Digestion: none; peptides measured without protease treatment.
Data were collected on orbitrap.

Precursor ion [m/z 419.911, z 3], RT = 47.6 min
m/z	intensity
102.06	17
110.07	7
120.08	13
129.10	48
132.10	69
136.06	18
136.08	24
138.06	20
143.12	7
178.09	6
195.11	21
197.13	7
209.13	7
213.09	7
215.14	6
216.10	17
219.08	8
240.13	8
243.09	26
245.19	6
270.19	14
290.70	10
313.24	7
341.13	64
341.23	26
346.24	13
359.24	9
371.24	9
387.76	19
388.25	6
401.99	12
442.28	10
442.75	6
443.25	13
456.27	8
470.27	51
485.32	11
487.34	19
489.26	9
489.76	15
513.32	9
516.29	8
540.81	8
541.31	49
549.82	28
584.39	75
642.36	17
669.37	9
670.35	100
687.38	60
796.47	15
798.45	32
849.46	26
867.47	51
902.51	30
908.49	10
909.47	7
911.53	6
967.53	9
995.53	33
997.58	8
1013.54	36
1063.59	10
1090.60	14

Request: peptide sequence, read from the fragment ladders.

Converting the precursor at m/z 419.911 (3+) to neutral mass gives 1256.711 Da.

b ladder (N-terminus first), start = proton (1.007):
b2 270.19: +269.18 = possibly L/I + R (order not shown)
b3 341.23: +71.04 = A
b4 470.27: +129.04 = E
b5 541.31: +71.04 = A
b6 670.35: +129.04 = E
b7 798.45: +128.10 = K
b9 1013.54: +215.09 = possibly N + T, or Q + S (order not shown)
From the last b ion up to MH+ less water: 226.17 = tentatively L/I + L/I

The steps fix (269.18 Da)AEAEK(215.09 Da)(226.17 Da), where a mass stands for residues that they leave open.

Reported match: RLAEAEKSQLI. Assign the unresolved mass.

Gap 269.18 -> RL (269.185)
Gap 215.09 -> SQ (215.091)
Gap 226.17 -> LI (226.168)
Whole peptide: calculated 1256.709 Da, measured 1256.711.

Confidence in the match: 0.99
Peak assignments: 132.10 is y1 +I, 245.19 is y2 +L, 270.19 is b2 +RL, 341.23 is b3 +A, 470.27 is b4 +E, 541.31 is b5 +A, 670.35 is b6 +E, 798.45 is b7 +K, 443.25 is b8^2 +S, 1013.54 is b9 +Q, 867.47 is b8-H2O, 995.53 is b9-H2O, 313.24 is a3, 442.28 is a4, 513.32 is a5, 642.36 is a6, 102.06 is imm. E